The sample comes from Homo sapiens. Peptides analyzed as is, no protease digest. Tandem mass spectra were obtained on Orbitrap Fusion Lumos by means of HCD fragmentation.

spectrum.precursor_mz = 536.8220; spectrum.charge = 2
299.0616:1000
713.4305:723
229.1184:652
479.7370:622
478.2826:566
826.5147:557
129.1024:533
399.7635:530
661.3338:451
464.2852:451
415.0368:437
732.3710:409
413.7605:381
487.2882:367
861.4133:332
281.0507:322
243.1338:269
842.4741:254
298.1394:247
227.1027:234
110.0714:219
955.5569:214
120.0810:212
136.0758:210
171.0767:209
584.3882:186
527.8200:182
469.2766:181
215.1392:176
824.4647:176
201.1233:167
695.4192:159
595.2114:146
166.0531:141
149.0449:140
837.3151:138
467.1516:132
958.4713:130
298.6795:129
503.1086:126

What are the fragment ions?
* 229.1184 = y2-H2O
* 413.7605 = b7++
* 469.2766 = b8-H2O++
* 478.2826 = b8++
* 527.8200 = p-H2O++
* 584.3882 = b5
* 695.4192 = b6-H2O
* 713.4305 = b6
* 826.5147 = b7
* 955.5569 = b8

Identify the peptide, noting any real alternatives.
{"IRSKVELEV": "probable, 95%"}